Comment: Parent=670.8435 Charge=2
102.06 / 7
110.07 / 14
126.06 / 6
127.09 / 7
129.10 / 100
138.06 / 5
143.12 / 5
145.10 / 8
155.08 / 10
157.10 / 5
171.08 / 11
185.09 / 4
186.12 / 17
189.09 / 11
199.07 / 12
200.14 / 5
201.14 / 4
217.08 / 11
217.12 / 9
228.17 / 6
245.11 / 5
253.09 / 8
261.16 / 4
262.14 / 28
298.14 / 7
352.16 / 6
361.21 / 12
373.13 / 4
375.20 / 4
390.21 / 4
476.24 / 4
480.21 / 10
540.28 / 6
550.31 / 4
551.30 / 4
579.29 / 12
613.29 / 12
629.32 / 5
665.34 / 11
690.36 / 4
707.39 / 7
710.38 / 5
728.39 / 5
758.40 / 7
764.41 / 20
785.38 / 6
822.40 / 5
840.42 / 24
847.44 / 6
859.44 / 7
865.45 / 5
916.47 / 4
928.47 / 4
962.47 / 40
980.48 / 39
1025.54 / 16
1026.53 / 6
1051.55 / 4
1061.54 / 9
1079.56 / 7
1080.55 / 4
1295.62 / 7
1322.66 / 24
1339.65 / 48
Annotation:
mz,ion
262.14,y2 +KD
361.21,y3 +V
476.24,y4 +D
613.29,y5 +H
840.42,y8 +GAV
1025.54,y10 +GK
217.08,b2 +ES
629.32,b7
728.39,b8 +V
865.45,b9 +H
980.48,b10 +D
1079.56,b11 +V
540.28,b11++
245.11,y2-NH3
822.40,y8-H2O
199.07,b2-H2O
298.14,b3-H2O
710.38,b8-H2O
847.44,b9-H2O
962.47,b10-H2O
1061.54,b11-H2O
102.06,a1
189.09,a2
1051.55,a11
129.10,internal VG-CO
157.10,internal VG
186.12,internal GK
228.17,internal VK
253.09,internal HD
352.16,internal VHD
110.07,immonium H
Best match: ESVGKGAVHDVKD 99%
PTMs: none
Molecular formula: C56H93N17O21
Error: -0.6 ppm
Protein match: Dermcidin (DCD, P81605)
Protein's organism: Homo sapiens
Residues the ladder does not order: E1-S2, G4-K5, G6-A7, K12-D13

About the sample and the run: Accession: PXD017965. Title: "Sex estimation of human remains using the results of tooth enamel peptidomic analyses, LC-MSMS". Species of origin: Homo sapiens. Recorded for this sample: material: tooth enamel (archaeological remains). These are peptides measured without any protease digest. Measured on Q Exactive.